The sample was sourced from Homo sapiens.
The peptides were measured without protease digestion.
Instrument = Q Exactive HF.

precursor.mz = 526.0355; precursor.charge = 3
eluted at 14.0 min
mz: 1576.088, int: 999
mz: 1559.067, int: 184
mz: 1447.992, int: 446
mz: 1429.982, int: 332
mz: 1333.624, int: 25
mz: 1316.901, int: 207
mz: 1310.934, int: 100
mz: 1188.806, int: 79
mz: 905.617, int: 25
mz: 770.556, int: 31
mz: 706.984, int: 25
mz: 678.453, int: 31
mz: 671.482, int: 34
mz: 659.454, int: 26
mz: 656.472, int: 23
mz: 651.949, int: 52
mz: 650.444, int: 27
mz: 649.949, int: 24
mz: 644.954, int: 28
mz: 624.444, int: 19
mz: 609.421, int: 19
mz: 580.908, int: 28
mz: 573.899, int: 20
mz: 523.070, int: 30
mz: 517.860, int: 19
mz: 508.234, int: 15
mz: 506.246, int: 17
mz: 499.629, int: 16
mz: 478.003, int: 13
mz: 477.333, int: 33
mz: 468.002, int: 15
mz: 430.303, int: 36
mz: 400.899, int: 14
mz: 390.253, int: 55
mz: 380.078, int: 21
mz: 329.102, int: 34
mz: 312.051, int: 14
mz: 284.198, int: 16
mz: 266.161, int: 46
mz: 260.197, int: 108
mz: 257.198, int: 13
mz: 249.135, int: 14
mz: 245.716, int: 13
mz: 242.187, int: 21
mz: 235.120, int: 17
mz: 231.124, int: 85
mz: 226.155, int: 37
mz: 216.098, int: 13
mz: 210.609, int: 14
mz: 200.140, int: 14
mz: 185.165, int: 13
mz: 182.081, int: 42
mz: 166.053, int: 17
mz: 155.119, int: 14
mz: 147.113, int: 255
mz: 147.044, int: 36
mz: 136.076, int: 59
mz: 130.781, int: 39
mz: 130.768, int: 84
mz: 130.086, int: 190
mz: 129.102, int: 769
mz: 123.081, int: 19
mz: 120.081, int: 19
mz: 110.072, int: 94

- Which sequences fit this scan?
  1) KHKRKKVKLAVLK: 0.99

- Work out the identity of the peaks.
  1576.09 -> prec, 129.10 -> y1-H2O, 1447.99 -> y12, 1429.98 -> b12, 147.11 -> y1, 1316.90 -> b11, 130.09 -> y1-NH3, 260.20 -> y2, 1310.93 -> y11, 110.07 -> imm(H), 266.16 -> b2, 430.30 -> y4, 671.48 -> y6, 770.56 -> y7, 678.45 -> b5, 650.44 -> b11-NH3++, 905.62 -> b7, 706.98 -> b12-NH3++, 649.95 -> b11-H2O++, 242.19 -> y2-H2O, 573.90 -> b9++, 609.42 -> b10++, 284.20 -> LAV internal, 249.14 -> b2-NH3

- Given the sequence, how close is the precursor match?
  The calculated value is m/z 526.0348, and the resulting error is +1.4 ppm.

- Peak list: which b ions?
  b2, b5, b7, b9, b10, b11 and b12.

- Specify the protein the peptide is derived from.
  Ubiquitin-ribosomal protein eS31 fusion protein (RPS27A, P62979), residues 92 to 104.